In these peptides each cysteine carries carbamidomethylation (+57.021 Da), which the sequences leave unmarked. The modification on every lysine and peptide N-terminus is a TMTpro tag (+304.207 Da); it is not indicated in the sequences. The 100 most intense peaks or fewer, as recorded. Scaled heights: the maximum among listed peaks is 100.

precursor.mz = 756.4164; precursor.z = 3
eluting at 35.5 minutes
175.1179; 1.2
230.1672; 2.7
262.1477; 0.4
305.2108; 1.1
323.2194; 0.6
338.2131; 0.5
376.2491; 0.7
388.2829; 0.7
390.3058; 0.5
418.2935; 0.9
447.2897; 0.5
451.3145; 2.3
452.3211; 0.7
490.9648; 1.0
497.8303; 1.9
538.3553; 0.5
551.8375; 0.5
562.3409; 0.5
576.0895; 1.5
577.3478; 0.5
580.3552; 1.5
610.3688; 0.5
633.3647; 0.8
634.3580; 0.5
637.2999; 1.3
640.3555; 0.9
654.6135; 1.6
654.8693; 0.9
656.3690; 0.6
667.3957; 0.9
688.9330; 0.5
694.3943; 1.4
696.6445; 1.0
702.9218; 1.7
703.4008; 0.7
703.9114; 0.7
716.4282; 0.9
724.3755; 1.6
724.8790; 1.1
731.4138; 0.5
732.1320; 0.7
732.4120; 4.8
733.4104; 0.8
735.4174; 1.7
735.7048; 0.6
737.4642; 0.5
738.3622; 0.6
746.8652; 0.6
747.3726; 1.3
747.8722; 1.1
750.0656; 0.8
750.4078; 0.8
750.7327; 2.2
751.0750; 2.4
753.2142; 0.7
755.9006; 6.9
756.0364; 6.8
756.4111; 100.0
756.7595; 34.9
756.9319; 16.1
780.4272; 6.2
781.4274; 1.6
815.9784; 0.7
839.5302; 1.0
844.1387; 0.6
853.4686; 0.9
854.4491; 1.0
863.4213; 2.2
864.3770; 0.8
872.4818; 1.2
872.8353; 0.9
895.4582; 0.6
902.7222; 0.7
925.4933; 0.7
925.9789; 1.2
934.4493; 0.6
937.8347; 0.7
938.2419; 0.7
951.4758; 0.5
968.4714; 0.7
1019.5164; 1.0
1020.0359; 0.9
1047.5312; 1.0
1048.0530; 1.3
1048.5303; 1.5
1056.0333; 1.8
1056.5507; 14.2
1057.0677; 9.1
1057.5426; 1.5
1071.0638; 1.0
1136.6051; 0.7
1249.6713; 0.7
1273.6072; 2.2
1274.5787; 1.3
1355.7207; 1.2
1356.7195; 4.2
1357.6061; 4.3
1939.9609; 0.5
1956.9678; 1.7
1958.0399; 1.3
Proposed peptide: LSGKPQNAPEGYQNR, 0.50
Peak annotations: 175.12 y1 | 637.30 y5 | 934.45 y8 | 1273.61 y11 | 925.49 y14^2 | 418.29 b1 | 562.34 b3 | 497.83 b4^2 | 667.40 b7^2 | 702.92 b8^2 | 815.98 b10^2 | 390.31 a1 | 750.73 precursor-NH3^3 | 756.41 precursor^3 | 305.21 whole tag

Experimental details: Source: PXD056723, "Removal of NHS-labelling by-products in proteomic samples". Species in the dataset: Homo sapiens and Bos taurus. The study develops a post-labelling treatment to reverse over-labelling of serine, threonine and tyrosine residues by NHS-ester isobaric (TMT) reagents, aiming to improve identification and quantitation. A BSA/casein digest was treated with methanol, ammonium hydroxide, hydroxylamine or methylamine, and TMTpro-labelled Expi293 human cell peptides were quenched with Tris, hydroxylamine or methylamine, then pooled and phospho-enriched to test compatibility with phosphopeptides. Experimental condition: strain: Expi293; material: cell line tryptic peptides; treatment: Tris quench. Digestion protease: trypsin. Spectra were acquired by HCD fragmentation; the instrument was Orbitrap Ascend.